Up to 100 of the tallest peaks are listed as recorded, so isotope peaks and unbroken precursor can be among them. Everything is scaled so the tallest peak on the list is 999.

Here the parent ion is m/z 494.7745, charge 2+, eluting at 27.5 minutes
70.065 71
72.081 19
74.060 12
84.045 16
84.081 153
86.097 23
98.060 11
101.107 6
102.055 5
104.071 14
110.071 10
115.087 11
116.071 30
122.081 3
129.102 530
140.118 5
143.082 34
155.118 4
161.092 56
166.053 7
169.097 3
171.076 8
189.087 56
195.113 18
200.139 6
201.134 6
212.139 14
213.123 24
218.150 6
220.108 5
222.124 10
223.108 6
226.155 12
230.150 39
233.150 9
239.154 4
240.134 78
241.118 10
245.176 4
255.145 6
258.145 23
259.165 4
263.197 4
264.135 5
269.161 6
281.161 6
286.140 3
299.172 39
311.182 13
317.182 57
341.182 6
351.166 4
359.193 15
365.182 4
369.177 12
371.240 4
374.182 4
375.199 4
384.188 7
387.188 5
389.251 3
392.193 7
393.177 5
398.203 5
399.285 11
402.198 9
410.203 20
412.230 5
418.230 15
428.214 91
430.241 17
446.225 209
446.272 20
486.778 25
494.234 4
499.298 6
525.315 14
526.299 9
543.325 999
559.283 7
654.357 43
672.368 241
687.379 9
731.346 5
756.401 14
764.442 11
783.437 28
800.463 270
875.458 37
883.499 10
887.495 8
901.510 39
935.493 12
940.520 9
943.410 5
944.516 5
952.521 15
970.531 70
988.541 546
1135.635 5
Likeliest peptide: STKEPGRTL
P(correct): 99%
Modified residues: none
Calculated monoisotopic mass: 987.5349 Da
Share of listed intensity explained: 74%
Observed mass: 987.534 Da
Assigned peaks:
- 233.150: y2
- 389.251: y3
- 446.272: y4
- 543.325: y5
- 672.368: y6
- 800.463: y7
- 901.510: y8
- 189.087: b2
- 317.182: b3
- 446.225: b4
- 756.401: b7
- 371.240: y3-H2O
- 525.315: y5-H2O
- 526.299: y5-NH3
- 654.357: y6-H2O
- 783.437: y7-NH3
- 883.499: y8-H2O
- 171.076: b2-H2O
- 299.172: b3-H2O
- 428.214: b4-H2O
- 161.092: a2
- 418.230: a4
- 988.541: p
- 212.139: internal TK-H2O
- 230.150: internal TK
- 240.134: internal KE-H2O
- 258.145: internal KE
- 311.182: internal PGR
- 341.182: internal TKE-H2O
- 359.193: internal TKE
- 412.230: internal PGRT
- 70.065: imm. P
- 74.060: imm. T
- 84.045: imm. E-H2O
- 84.081: imm. K-NH3
- 86.097: imm. L/I
- 101.107: imm. K
- 102.055: imm. E

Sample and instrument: The study's record names Homo sapiens and Human immunodeficiency virus 1. Sample conditions: strain: CD4.221-C*12:02; material: B lymphoblastoid cells; treatment: HIV-1 NL4-3 PolV472A infection; genotype: virus Pol V472A mutant; time: 3 days post infection; extract: HLA class I peptides (W6/32 immunoprecipitation); fraction: even fraction pool. Protease digestion: not performed. The data come from Q Exactive HF.